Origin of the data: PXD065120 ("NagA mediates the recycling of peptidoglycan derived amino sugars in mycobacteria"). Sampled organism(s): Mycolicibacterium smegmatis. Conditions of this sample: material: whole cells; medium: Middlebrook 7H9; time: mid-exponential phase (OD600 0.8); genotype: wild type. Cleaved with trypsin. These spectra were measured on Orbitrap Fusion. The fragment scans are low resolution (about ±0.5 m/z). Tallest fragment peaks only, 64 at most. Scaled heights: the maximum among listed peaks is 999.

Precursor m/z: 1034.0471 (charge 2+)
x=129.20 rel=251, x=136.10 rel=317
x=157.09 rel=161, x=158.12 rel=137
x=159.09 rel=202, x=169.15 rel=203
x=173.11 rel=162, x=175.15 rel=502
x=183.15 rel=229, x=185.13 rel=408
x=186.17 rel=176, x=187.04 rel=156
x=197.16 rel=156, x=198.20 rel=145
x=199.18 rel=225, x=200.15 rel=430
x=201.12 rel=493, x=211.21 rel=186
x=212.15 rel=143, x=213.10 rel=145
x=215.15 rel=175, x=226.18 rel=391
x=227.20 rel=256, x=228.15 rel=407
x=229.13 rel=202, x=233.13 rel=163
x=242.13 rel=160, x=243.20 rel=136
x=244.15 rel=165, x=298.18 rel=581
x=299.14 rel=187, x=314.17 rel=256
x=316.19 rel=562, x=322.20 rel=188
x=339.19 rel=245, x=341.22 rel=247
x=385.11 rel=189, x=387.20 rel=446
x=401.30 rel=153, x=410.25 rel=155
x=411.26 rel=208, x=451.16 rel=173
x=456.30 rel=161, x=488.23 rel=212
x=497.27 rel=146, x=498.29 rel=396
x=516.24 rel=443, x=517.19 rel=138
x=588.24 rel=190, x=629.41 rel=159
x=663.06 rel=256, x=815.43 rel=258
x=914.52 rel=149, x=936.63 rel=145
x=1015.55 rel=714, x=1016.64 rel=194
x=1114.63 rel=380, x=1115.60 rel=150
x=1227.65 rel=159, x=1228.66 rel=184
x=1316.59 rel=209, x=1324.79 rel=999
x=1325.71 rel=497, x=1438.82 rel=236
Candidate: DSIAEINPLVTVNLHEFR
Reliability: very strong, 99%
Chemical formula: C92H147N25O29
Explained intensity: 51%
Bond coverage: 14 of 17
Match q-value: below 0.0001
Annotation:
x=129.20 rel=251 ion=none, x=136.10 rel=317 ion=none
x=157.09 rel=161 ion=y1-H2O+, x=158.12 rel=137 ion=none
x=159.09 rel=202 ion=none, x=169.15 rel=203 ion=none
x=173.11 rel=162 ion=none, x=175.15 rel=502 ion=y1+
x=183.15 rel=229 ion=none, x=185.13 rel=408 ion=b2-H2O+
x=186.17 rel=176 ion=none, x=187.04 rel=156 ion=none
x=197.16 rel=156 ion=none, x=198.20 rel=145 ion=none
x=199.18 rel=225 ion=none, x=200.15 rel=430 ion=none
x=201.12 rel=493 ion=none, x=211.21 rel=186 ion=none
x=212.15 rel=143 ion=none, x=213.10 rel=145 ion=none
x=215.15 rel=175 ion=none, x=226.18 rel=391 ion=none
x=227.20 rel=256 ion=none, x=228.15 rel=407 ion=none
x=229.13 rel=202 ion=none, x=233.13 rel=163 ion=none
x=242.13 rel=160 ion=none, x=243.20 rel=136 ion=none
x=244.15 rel=165 ion=none, x=298.18 rel=581 ion=b3-H2O+
x=299.14 rel=187 ion=none, x=314.17 rel=256 ion=none
x=316.19 rel=562 ion=b3+, x=322.20 rel=188 ion=y2+
x=339.19 rel=245 ion=none, x=341.22 rel=247 ion=none
x=385.11 rel=189 ion=none, x=387.20 rel=446 ion=b4+
x=401.30 rel=153 ion=none, x=410.25 rel=155 ion=none
x=411.26 rel=208 ion=none, x=451.16 rel=173 ion=y3+
x=456.30 rel=161 ion=none, x=488.23 rel=212 ion=a5+
x=497.27 rel=146 ion=none, x=498.29 rel=396 ion=b5-H2O+
x=516.24 rel=443 ion=b5+, x=517.19 rel=138 ion=b5+ iso1
x=588.24 rel=190 ion=y4+, x=629.41 rel=159 ion=b6+
x=663.06 rel=256 ion=y11++, x=815.43 rel=258 ion=y6+
x=914.52 rel=149 ion=y7+, x=936.63 rel=145 ion=none
x=1015.55 rel=714 ion=y8+, x=1016.64 rel=194 ion=y8+ iso1
x=1114.63 rel=380 ion=y9+, x=1115.60 rel=150 ion=y9+ iso1
x=1227.65 rel=159 ion=y10+, x=1228.66 rel=184 ion=none
x=1316.59 rel=209 ion=none, x=1324.79 rel=999 ion=y11+
x=1325.71 rel=497 ion=y11+ iso1, x=1438.82 rel=236 ion=y12+